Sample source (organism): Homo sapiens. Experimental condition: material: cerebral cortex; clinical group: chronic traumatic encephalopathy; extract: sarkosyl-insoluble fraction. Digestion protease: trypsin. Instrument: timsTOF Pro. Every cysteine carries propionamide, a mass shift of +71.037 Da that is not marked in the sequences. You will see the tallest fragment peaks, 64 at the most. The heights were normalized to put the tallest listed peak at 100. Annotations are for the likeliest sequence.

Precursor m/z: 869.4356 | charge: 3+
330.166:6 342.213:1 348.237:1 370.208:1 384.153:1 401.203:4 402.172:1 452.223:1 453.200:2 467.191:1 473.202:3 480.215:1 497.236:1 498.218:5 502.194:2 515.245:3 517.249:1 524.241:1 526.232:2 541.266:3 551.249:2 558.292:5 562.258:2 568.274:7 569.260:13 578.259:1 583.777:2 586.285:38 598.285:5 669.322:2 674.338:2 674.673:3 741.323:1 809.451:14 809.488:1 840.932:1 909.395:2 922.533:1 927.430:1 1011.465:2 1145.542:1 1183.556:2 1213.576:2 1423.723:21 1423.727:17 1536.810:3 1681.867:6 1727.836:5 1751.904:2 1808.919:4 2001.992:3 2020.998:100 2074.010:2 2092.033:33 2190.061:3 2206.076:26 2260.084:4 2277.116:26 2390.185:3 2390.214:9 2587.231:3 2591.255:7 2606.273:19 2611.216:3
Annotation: 809.451 y7, 922.533 y8, 1423.723 y12, 1536.810 y13, 840.932 y15²⁺, 1751.904 y16, 1808.919 y17, 2020.998 y19, 2092.033 y20, 2206.076 y21, 2277.116 y22, 2390.214 y23, 330.166 b3, 401.203 b4, 515.245 b5, 586.285 b6, 1183.556 b13, 2074.010 y20-H2O, 497.236 b5-H2O, 498.218 b5-NH3, 568.274 b6-H2O, 569.260 b6-NH3, 909.395 b10-NH3, 558.292 a6, 2606.273 precursor, 370.208 internal IANA, 502.194 internal PCTE
Leading candidate: SEIANAPDGAGSLPCTELPHDLSLK (confidence 0.99)
Mods: only the fixed ones
Molecular formula: C111H180N30O40S
Precursor error: +6.0 ppm
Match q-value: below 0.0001
Species: Homo sapiens